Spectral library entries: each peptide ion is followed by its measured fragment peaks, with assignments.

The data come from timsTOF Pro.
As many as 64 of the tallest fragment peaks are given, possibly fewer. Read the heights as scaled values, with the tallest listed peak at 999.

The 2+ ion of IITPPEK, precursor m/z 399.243
195.107   16 / 206.137   12 / 227.098   47 / 227.175   46 b2 / 228.941   10 /
240.134   65 / 241.115   17 / 245.111   26 / 254.852   18 / 255.209   15 /
258.142   36 y2-H2O / 260.136   14 / 266.187   13 / 276.150   30 y2 / 277.160   16 /
277.846   12 / 284.206   15 / 287.143   12 / 295.860   15 / 296.160   20 int. TPP /
321.855   16 / 323.851   20 / 323.888   11 / 324.155   69 int. PPE / 324.816   14 /
326.872   19 / 337.184   21 / 341.176   21 / 341.739   11 / 341.861   14 /
342.137   14 / 342.164   151 / 355.194   63 y3-H2O / 364.165   11 / 373.208   613 y3 /
374.220   15 / 390.184   12 / 425.202   42 int. TPPE / 452.248   82 y4-H2O / 452.270   13 /
453.232   11 y4-NH3 / 470.261   999 y4 / 498.271   14 / 520.269   11 / 521.280   16 /
527.281   71 / 538.268   12 / 553.297   69 y5-H2O / 571.306   360 y5 / 571.342   23 /
571.512   14 / 581.295   52 / 582.285   12 / 605.327   12 / 648.364   18 /
666.380   54 y6-H2O / 684.378   15 / 685.393   17 / 866.910   12
Confidence in the match: 99%

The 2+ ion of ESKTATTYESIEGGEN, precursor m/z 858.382
262.101   159 y2 / 263.104   181 / 293.113   159 int. YE / 295.107   207 / 306.097   156 /
321.126   193 / 355.127   267 / 358.140   168 / 376.143   999 y4 / 376.244   152 /
380.158   153 / 418.195   242 / 428.212   159 b4-H2O / 446.234   182 / 488.162   147 y5-NH3 /
500.254   150 / 505.186   995 y5 / 514.227   196 / 517.258   612 b5 / 549.748   168 b10++ /
553.197   166 / 564.260   147 / 567.278   245 / 584.266   203 / 597.283   157 b11-H2O++ /
598.286   174 / 600.258   342 y6-H2O / 600.297   328 b6-H2O / 601.776   164 / 604.241   173 /
607.207   171 / 618.269   212 y6 / 624.984   192 / 651.280   189 / 653.314   178 /
654.809   150 / 665.337   173 / 676.816   189 / 683.339   207 / 699.329   192 b13++ /
705.301   914 y7 / 705.829   213 / 709.833   191 / 714.319   173 / 714.340   263 /
719.363   391 / 726.806   167 / 741.368   160 / 777.378   291 / 792.350   242 b15++ /
792.854   326 b15++ iso1 / 814.714   213 / 834.344   234 y8 / 835.913   266 / 837.126   199 /
849.880   363 / 851.368   357 / 860.443   284 / 860.787   198 / 860.921   149 /
997.403   192 y9 / 1011.452   217 b9 / 1059.503   305 / 1211.573   277 b11
Confidence in the match: 99%